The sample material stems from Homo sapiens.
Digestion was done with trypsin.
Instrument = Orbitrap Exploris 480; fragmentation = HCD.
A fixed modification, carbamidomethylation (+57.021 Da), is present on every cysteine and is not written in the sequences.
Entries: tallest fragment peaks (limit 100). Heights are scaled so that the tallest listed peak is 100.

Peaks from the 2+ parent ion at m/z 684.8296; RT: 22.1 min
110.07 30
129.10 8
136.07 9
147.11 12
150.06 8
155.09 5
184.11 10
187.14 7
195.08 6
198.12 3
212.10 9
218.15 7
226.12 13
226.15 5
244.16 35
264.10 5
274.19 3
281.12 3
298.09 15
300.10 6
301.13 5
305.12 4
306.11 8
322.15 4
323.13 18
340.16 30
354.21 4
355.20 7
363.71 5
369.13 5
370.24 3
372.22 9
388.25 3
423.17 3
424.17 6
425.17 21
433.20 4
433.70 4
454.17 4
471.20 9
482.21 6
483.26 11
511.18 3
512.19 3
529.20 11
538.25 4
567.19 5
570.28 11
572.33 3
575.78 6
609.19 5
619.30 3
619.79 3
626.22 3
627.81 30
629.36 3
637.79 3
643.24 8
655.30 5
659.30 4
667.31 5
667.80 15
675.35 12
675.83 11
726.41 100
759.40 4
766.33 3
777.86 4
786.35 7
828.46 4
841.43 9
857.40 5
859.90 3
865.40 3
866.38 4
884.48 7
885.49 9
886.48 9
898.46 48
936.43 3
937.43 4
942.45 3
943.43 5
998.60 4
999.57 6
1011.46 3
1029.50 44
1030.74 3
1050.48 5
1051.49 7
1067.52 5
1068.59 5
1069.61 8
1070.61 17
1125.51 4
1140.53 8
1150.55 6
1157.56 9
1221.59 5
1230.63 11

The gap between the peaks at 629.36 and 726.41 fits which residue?
Taking the difference yields 97.05, in agreement with proline (P), residue mass 97.05.

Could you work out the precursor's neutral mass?
1367.645 Da; that is (m/z − 1.00728) times 2.

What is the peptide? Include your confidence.
NPQMGDPGSLQPK (99%)

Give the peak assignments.
129.10 → y1-H2O
147.11 → y1
184.11 → a2
195.08 → b2-NH3
198.12 → PQ-CO internal
212.10 → b2
226.12 → PQ internal
226.15 → y2-H2O
244.16 → y2
322.15 → b3-H2O
323.13 → b3-NH3
340.16 → b3
354.21 → y3-H2O
355.20 → y3-NH3
363.71 → y7^2+
372.22 → y3
454.17 → b4-NH3
471.20 → b4
483.26 → PGSLQ internal
529.20 → PQMGD internal
570.28 → y11-H2O^2+
572.33 → y5
619.30 → y12-NH3^2+
626.22 → b6-NH3
627.81 → y12^2+
629.36 → y6
643.24 → b6
675.83 → p-H2O^2+
726.41 → y7
841.43 → y8
898.46 → y9
1029.50 → y10
1140.53 → y11-NH3
1157.56 → y11

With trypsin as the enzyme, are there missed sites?
Zero.

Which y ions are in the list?
y1, y2, y3, y5, y6, y7, y8, y9, y10, y11 and y12.

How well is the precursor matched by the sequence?
m/z calculated: 684.8325. Resulting error: -4.2 ppm.